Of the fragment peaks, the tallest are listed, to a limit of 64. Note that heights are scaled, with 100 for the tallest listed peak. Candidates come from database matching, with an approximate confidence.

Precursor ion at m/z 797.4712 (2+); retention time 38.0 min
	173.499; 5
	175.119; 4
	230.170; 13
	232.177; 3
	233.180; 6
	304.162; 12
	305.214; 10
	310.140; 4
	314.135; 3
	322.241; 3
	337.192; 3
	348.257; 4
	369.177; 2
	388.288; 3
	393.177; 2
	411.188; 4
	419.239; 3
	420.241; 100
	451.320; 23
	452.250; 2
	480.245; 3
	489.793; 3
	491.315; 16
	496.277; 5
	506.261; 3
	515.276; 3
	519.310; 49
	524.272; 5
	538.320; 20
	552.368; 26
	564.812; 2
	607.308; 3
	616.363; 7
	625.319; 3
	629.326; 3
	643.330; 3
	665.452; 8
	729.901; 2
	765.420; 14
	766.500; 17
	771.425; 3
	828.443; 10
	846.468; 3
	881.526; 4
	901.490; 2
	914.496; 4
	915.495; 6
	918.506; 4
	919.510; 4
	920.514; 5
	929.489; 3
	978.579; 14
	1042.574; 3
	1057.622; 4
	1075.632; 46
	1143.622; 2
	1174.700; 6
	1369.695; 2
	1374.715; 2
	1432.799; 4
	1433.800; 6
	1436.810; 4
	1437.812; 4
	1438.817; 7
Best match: [TMTpro]-DVPPDTITK[TMTpro] [very high]
Mods: a TMTpro tag on the N-terminus and a TMTpro tag on K9
Theoretical neutral mass: 1592.9271 Da
Matched intensity: 70%
Precursor neutral mass: 1592.928 Da
Labelled peaks:
cleaved tag	305.214
PPD internal	310.140
PDT internal	314.135
PPDT internal	411.188
b1	420.241
y1	451.320
y6++	489.793
a2	491.315
b2	519.310
PPDTI internal	524.272
y7++	538.320
y2	552.368
b3	616.363
PPDTIT internal	625.319
y3	665.452
y4	766.500
b5	828.443
y5	881.526
a6	901.490
b6	929.489
y6	978.579
b7	1042.574
y7-H2O	1057.622
y7	1075.632
b8	1143.622
y8	1174.700

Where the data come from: The analysed material came from Rattus norvegicus. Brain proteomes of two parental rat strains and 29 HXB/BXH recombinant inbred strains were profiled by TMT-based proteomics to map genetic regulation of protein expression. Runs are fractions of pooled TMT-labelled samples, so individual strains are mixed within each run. Protease used: trypsin. Spectra from Orbitrap Fusion, fragmentation method HCD.